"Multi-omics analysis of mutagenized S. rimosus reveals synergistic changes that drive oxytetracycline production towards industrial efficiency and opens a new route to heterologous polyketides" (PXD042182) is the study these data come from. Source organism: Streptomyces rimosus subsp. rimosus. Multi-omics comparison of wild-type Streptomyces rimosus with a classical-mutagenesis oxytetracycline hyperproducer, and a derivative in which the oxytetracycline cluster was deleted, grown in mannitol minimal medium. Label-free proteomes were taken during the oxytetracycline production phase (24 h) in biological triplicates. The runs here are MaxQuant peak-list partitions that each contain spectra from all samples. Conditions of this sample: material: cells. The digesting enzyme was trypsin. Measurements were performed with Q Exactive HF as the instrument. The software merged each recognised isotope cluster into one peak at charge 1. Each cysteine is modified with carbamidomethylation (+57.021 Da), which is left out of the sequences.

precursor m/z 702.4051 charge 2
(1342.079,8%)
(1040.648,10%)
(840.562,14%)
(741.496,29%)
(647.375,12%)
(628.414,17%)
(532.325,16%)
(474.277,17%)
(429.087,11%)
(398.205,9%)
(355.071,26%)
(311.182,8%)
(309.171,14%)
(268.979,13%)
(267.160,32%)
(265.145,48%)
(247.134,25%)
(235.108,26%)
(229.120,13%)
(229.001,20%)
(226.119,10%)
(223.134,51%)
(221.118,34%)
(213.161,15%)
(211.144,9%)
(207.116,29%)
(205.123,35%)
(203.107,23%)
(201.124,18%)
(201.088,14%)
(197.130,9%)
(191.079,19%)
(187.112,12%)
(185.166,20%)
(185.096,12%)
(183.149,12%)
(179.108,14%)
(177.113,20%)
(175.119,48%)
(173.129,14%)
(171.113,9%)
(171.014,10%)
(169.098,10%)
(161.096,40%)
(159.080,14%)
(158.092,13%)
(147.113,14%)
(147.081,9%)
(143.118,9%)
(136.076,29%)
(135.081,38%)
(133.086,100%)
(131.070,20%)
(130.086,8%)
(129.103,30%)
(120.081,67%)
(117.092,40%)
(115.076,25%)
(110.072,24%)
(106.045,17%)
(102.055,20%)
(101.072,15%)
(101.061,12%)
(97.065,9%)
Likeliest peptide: SFEAEVLLVAIGR
Conf.: toss-up
Measured neutral mass: 1402.796 Da
Peak labels:
- F immonium, 120.08
- y1, 175.12
- y7, 741.50
- b2, 235.11
- E immonium, 102.06
- y6, 628.41
- y8, 840.56
- y1-NH3, 158.09
- y10, 1040.65